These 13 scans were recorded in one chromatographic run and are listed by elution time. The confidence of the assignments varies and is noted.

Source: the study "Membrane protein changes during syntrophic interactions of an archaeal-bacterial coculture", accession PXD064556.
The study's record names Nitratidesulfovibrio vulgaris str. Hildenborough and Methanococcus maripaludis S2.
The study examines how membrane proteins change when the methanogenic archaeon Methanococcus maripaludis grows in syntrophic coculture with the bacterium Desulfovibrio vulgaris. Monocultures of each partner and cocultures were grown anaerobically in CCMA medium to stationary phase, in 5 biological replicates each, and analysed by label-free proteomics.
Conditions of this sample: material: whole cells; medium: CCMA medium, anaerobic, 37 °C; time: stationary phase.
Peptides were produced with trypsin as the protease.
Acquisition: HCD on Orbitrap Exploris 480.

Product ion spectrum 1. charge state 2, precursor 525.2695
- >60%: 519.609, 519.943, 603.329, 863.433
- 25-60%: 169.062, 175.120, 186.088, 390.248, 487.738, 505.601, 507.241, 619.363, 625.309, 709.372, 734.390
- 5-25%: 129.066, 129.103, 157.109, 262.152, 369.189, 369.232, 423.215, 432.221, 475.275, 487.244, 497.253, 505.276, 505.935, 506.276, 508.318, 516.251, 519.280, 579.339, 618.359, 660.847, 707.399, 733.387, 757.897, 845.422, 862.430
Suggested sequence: GQEDLDKSR with an M+2 precursor (0.90)
Protein: Type I secretion outer membrane protein, TolC family (DVU_1013, Q72DB6)
Annotation:
| m/z | ion |
|---|---|
| 175.120 | y1 |
| 262.152 | y2 |
| 390.248 | y3 |
| 505.276 | y4 |
| 618.359 | y5 |
| 733.387 | y6 |
| 862.430 | y7 |
| 186.088 | b2 |
| 157.109 | y1-H2O |
| 169.062 | b2-NH3 |
| 506.276 | y4 13C |
| 619.363 | y5 13C |
| 734.390 | y6 13C |
| 863.433 | y7 13C |

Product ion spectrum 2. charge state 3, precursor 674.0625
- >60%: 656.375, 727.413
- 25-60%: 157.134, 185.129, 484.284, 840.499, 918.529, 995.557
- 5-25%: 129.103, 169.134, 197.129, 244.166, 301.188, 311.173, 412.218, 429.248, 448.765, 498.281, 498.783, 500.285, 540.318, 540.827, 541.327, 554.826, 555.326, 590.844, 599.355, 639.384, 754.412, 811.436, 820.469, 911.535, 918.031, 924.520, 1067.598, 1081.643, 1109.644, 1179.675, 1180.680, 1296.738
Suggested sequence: LAPVNTKVDGIAIAGVAQGPK with an M+1 precursor (0.99)
Protein: H(2)/formate:CoB-CoM heterodisulfide,ferredoxin reductase subunit A (hdrA, Q6LWL2)
Annotation:
| m/z | ion |
|---|---|
| 244.166 | y2 |
| 301.188 | y3 |
| 429.248 | y4 |
| 500.285 | y5 |
| 599.355 | y6 |
| 656.375 | y7 |
| 727.413 | y8 |
| 840.499 | y9 |
| 911.535 | y10 |
| 1081.643 | y12 |
| 541.327 | y12^2 |
| 918.031 | y19^2 |
| 185.129 | b2 |
| 995.557 | b10 |
| 498.281 | b10^2 |
| 554.826 | b11^2 |
| 1179.675 | b12 |
| 129.103 | y1-H2O |
| 412.218 | y4-NH3 |
| 157.134 | a2 |
| 169.134 | internal-PV-CO |
| 197.129 | internal-PV |
| 311.173 | internal-PVN |
| 540.318 | internal-PVNTK |
| 639.384 | internal-PVNTKV |
| 498.783 | b10^2 13C |
| 555.326 | b11^2 13C |
| 918.529 | y19^2 13C |
| 1180.680 | b12 13C |

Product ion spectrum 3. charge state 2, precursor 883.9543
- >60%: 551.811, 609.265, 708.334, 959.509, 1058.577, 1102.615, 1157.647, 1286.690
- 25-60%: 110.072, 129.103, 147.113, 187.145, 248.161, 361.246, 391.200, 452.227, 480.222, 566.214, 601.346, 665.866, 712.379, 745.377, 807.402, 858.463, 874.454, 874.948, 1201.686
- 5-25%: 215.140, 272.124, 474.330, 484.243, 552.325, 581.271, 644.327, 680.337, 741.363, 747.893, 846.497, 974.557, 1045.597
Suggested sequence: GVDAHEVVTLTGAFHGR with an M+1 precursor (0.99)
Protein: Acetylornithine aminotransferase (argD, Q729K3)
Annotation:
| m/z | ion |
|---|---|
| 644.327 | y6 |
| 745.377 | y7 |
| 858.463 | y8 |
| 959.509 | y9 |
| 1058.577 | y10 |
| 1157.647 | y11 |
| 1286.690 | y12 |
| 712.379 | y13^2 |
| 747.893 | y14^2 |
| 272.124 | b3 |
| 480.222 | b5 |
| 609.265 | b6 |
| 708.334 | b7 |
| 807.402 | b8 |
| 129.103 | a2 |
| 452.227 | a5 |
| 581.271 | a6 |
| 680.337 | a7 |
| 874.454 | prec-H2O^2 |
| 874.948 | prec-NH3^2 |
| 187.145 | internal-TL-CO |
| 215.140 | internal-TL |
| 110.072 | imm(H) |

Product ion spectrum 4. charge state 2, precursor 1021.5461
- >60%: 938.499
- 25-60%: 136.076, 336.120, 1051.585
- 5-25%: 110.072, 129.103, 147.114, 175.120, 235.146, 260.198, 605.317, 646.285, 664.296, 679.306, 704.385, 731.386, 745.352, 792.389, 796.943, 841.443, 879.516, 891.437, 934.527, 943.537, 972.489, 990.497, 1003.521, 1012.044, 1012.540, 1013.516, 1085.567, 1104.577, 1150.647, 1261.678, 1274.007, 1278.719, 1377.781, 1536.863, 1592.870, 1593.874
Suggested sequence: GDYLGGTVQVIPHVTDEIK with an M+1 precursor (0.99)
Protein: CTP synthase (pyrG, Q72BL2)
Annotation:
| m/z | ion |
|---|---|
| 147.114 | y1 |
| 260.198 | y2 |
| 605.317 | y5 |
| 704.385 | y6 |
| 841.443 | y7 |
| 938.499 | y8 |
| 1051.585 | y9 |
| 1150.647 | y10 |
| 1278.719 | y11 |
| 1377.781 | y12 |
| 1592.870 | y15 |
| 796.943 | y15^2 |
| 336.120 | b3 |
| 664.296 | b7 |
| 990.497 | b10 |
| 129.103 | y1-H2O |
| 1261.678 | y11-NH3 |
| 646.285 | b7-H2O |
| 745.352 | b8-H2O |
| 972.489 | b10-H2O |
| 1085.567 | b11-H2O |
| 1012.044 | prec-H2O^2 |
| 679.306 | internal-PHVTDE |
| 110.072 | imm(H) |
| 136.076 | imm(Y) |
| 1012.540 | prec-H2O^2 13C |
| 1593.874 | y15 13C |

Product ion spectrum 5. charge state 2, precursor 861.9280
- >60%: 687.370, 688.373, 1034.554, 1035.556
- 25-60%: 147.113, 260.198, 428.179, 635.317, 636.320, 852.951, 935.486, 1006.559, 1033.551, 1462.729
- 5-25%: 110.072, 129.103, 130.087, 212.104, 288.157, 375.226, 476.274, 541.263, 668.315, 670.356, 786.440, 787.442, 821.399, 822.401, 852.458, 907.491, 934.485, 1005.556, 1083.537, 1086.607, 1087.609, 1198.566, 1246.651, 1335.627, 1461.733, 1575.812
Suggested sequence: SVTVHDGMELFIMSR with an M+1 precursor (0.70)
Annotation:
| m/z | ion |
|---|---|
| 1083.537 | y9 |
| 1198.566 | y10 |
| 1335.627 | y11 |
| 668.315 | y11^2 |
| 288.157 | b3 |
| 636.320 | y5-NH3 |
| 110.072 | imm(H) |

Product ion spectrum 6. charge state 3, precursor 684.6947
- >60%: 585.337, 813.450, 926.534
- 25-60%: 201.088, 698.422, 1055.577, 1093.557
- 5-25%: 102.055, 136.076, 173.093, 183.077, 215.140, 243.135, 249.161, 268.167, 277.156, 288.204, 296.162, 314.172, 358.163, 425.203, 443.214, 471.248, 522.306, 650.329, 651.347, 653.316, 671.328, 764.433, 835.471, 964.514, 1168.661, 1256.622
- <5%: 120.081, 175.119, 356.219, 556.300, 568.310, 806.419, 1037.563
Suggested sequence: RLFDEIGPAFVGVPGGYTR with an M+1 precursor (0.30)
Annotation:
| m/z | ion |
|---|---|
| 175.119 | y1 |
| 650.329 | y6 |
| 806.419 | y8 |
| 102.055 | imm(E) |
| 120.081 | imm(F) |
| 136.076 | imm(Y) |

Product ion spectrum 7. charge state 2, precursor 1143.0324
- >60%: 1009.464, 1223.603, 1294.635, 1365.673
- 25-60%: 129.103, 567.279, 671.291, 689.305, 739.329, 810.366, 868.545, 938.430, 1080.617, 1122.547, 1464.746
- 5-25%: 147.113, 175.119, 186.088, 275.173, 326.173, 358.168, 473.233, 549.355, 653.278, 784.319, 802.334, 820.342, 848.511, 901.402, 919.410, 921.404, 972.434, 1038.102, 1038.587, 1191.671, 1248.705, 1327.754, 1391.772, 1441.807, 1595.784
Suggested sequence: ETLEDTMVAATLAQAGDYEGAK with an M+1 precursor (0.90)
Protein: Response regulator (DVU_2966, Q726Z0)
Annotation:
| m/z | ion |
|---|---|
| 147.113 | y1 |
| 275.173 | y3 |
| 567.279 | y5 |
| 739.329 | y7 |
| 810.366 | y8 |
| 938.430 | y9 |
| 1009.464 | y10 |
| 1122.547 | y11 |
| 1223.603 | y12 |
| 1294.635 | y13 |
| 1365.673 | y14 |
| 1464.746 | y15 |
| 1595.784 | y16 |
| 689.305 | b6 |
| 820.342 | b7 |
| 919.410 | b8 |
| 129.103 | y1-H2O |
| 921.404 | y9-NH3 |
| 326.173 | b3-H2O |
| 671.291 | b6-H2O |
| 802.334 | b7-H2O |
| 901.402 | b8-H2O |
| 972.434 | b9-H2O |

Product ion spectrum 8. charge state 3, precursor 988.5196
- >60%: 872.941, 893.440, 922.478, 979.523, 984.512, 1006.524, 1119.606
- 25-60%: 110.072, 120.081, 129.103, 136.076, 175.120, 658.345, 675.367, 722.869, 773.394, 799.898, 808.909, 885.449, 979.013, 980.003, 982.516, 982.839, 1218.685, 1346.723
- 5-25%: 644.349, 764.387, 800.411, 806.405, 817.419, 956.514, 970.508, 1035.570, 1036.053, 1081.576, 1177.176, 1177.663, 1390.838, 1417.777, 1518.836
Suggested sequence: GIADGSIRDVPPHETAQVIISMMVGVNR with an M+1 precursor (0.99)
Protein: Transcriptional regulator, TetR family (DVU_1690, Q72BE6)
Annotation:
| m/z | ion |
|---|---|
| 175.120 | y1 |
| 675.367 | y6 |
| 806.405 | y7 |
| 893.440 | y8 |
| 1006.524 | y9 |
| 1119.606 | y10 |
| 1218.685 | y11 |
| 1346.723 | y12 |
| 1417.777 | y13 |
| 1518.836 | y14 |
| 885.449 | b9 |
| 984.512 | b10 |
| 1081.576 | b11 |
| 658.345 | b13^2 |
| 722.869 | b14^2 |
| 773.394 | b15^2 |
| 808.909 | b16^2 |
| 872.941 | b17^2 |
| 922.478 | b18^2 |
| 979.013 | b19^2 |
| 1035.570 | b20^2 |
| 764.387 | b15-H2O^2 |
| 799.898 | b16-H2O^2 |
| 800.411 | b16-NH3^2 |
| 970.508 | b19-NH3^2 |
| 982.516 | prec-NH3^3 |
| 110.072 | imm(H) |
| 979.523 | b19^2 13C |

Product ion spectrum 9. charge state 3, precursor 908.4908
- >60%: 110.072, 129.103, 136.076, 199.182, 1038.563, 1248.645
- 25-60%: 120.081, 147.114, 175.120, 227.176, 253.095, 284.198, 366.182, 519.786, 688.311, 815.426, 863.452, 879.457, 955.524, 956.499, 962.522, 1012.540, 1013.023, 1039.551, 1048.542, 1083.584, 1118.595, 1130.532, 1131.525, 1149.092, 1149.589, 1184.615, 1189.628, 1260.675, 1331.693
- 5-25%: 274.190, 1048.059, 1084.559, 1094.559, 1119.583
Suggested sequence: LLGAAMAADILNKDYSIVDTVKDASK with an M+1 precursor (0.90)
Protein: histidine kinase (MMP1303, Q6LXP6)
Annotation:
| m/z | ion |
|---|---|
| 147.114 | y1 |
| 863.452 | y8 |
| 962.522 | y9 |
| 1012.540 | y18^2 |
| 1048.059 | y19^2 |
| 1083.584 | y20^2 |
| 1149.092 | y21^2 |
| 1184.615 | y22^2 |
| 1248.645 | y24^2 |
| 227.176 | b2 |
| 284.198 | b3 |
| 129.103 | y1-H2O |
| 1039.551 | y19-NH3^2 |
| 815.426 | b16-H2O^2 |
| 199.182 | a2 |
| 136.076 | imm(Y) |
| 1149.589 | y21^2 13C |

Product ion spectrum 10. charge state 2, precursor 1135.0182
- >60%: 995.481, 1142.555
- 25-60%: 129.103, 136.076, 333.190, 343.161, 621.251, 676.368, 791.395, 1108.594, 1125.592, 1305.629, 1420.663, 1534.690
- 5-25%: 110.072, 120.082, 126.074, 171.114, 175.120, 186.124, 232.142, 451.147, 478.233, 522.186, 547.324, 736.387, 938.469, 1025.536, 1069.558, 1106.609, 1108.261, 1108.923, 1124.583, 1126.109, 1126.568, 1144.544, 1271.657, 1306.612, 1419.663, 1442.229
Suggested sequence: VAGDYDIDNYFGFDETITGR with an M+1 precursor (0.99)
Protein: Thioredoxin reductase, putative (DVU_1457, Q72C27)
Annotation:
| m/z | ion |
|---|---|
| 175.120 | y1 |
| 232.142 | y2 |
| 333.190 | y3 |
| 547.324 | y5 |
| 676.368 | y6 |
| 791.395 | y7 |
| 938.469 | y8 |
| 995.481 | y9 |
| 1142.555 | y10 |
| 1305.629 | y11 |
| 1419.663 | y12 |
| 1534.690 | y13 |
| 171.114 | b2 |
| 343.161 | b4 |
| 621.251 | b6 |
| 451.147 | internal-GDYD |
| 120.082 | imm(F) |
| 136.076 | imm(Y) |
| 1420.663 | y12 13C |

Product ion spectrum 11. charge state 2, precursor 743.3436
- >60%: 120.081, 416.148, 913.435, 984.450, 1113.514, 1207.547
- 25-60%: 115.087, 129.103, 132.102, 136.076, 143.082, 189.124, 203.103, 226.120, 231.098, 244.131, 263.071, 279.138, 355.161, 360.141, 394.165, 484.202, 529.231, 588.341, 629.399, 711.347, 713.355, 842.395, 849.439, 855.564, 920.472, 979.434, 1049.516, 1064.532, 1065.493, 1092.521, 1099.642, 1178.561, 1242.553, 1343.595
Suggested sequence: AATEEAAEALIDM[Oxidation]L and a sodium ion in place of a proton (+21.982 Da), position not fixed by the fragments (0.90)
Protein: S-layer protein (slp, Q6M088)
Annotation:
| m/z | ion |
|---|---|
| 132.102 | y1 |
| 279.138 | y2 |
| 416.148 | y3 |
| 529.231 | y4 |
| 713.355 | y6 |
| 842.395 | y7 |
| 913.435 | y8 |
| 1113.514 | y10 |
| 1242.553 | y11 |
| 1343.595 | y12 |
| 143.082 | b2 |
| 244.131 | b3 |
| 1207.547 | b12 |
| 849.439 | y8-CH4SO |
| 920.472 | y9-CH4SO |
| 1049.516 | y10-CH4SO |
| 1178.561 | y11-CH4SO |
| 226.120 | b3-H2O |
| 355.161 | b4-H2O |
| 484.202 | b5-H2O |
| 115.087 | a2 |
| 711.347 | prec-CH4SO^2 |
| 203.103 | internal-TE-CO |
| 231.098 | internal-TE |
| 360.141 | internal-TEE |

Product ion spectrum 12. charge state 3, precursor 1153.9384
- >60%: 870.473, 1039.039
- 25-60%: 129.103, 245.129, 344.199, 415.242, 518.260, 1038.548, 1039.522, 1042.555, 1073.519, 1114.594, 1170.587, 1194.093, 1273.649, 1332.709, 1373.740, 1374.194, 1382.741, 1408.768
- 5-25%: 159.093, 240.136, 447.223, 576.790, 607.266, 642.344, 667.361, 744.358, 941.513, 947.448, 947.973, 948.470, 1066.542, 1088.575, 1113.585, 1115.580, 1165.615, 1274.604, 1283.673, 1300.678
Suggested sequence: APILDGAQM[Oxidation]GSLLVPFVAAEEPFDEIKEVVEK with an M+2 precursor (0.55)
Annotation:
| m/z | ion |
|---|---|
| 1332.709 | y11 |
| 1170.587 | b12 |
| 1283.673 | b13 |
| 1382.741 | b14 |
| 129.103 | y1-H2O |

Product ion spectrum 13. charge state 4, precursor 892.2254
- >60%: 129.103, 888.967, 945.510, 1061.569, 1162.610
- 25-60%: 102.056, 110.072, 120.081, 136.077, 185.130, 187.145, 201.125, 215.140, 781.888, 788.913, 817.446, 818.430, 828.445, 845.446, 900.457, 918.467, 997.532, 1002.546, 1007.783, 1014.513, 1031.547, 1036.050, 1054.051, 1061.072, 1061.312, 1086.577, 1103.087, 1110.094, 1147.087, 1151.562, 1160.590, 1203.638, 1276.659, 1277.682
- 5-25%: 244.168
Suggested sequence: MKSILDETIELSSDLISINSVNPTFGGIGEKEK with an M+1 precursor (0.80) / MKSILDETIEISSDLISINSVNPTFGGIGEKEK with an M+1 precursor (0.10)
These differ only by I and L, which have the same mass.
Annotation (first sequence):
| m/z | ion |
|---|---|
| 817.446 | y8 |
| 1162.610 | y11 |
| 1276.659 | y12 |
| 788.913 | y15^2 |
| 845.446 | y16^2 |
| 888.967 | y17^2 |
| 945.510 | y18^2 |
| 1103.087 | y21^2 |
| 918.467 | b8 |
| 1031.547 | b9 |
| 1160.590 | b10 |
| 781.888 | b14^2 |
| 129.103 | y1-H2O |
| 900.457 | b8-H2O |
| 1014.513 | b9-NH3 |
| 1086.577 | b20-H2O^2 |
| 187.145 | internal-TI-CO |
| 201.125 | internal-SI |
| 215.140 | internal-TI |
| 102.056 | imm(E) |
| 120.081 | imm(F) |